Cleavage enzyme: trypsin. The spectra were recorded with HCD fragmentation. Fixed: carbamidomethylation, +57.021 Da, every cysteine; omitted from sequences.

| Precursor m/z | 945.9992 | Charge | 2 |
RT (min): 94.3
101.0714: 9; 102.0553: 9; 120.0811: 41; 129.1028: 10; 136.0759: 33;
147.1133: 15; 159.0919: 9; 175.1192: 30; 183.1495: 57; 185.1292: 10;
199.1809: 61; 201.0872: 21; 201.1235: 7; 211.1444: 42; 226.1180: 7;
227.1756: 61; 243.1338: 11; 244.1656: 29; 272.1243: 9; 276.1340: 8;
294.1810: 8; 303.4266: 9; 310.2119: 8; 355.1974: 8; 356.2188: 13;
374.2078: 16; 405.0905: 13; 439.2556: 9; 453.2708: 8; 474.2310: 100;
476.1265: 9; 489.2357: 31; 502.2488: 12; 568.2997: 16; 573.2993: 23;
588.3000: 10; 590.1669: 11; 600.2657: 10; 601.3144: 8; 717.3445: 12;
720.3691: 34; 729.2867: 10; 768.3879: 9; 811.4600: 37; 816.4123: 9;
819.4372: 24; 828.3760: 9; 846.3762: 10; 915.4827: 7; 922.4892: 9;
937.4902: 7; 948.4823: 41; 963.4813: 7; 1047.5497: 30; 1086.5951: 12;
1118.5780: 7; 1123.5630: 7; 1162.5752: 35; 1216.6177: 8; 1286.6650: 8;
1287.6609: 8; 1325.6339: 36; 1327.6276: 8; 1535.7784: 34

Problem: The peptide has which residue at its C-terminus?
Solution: Arginine, symbol R.

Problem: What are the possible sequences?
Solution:
#1 ILEPIYDVEVFVPSDR | 99%

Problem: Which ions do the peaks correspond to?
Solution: 175.1192 [y1], 474.2310 [y4], 573.2993 [y5], 720.3691 [y6], 819.4372 [y7], 948.4823 [y8], 1047.5497 [y9], 1162.5752 [y10], 1325.6339 [y11], 1535.7784 [y13], 768.3879 [y13++], 227.1756 [b2], 356.2188 [b3], 453.2708 [b4], 199.1809 [a2], 937.4902 [p-NH3++], 183.1495 [int. PI-CO], 211.1444 [int. PI], 243.1338 [int. LE], 374.2078 [int. PIY], 489.2357 [int. PIYD], 588.3000 [int. PIYDV], 717.3445 [int. PIYDVE], 102.0553 [Imm-E], 120.0811 [Imm-F], 136.0759 [Imm-Y]

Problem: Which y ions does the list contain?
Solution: y1, y4, y5, y6, y7, y8, y9, y10, y11 and y13.

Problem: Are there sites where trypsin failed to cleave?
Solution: No missed cleavages.

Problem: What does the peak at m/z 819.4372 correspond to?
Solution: The ion observed at m/z 819.4372 is y7. It represents the last 7 residues (VFVPSDR), charge 1+.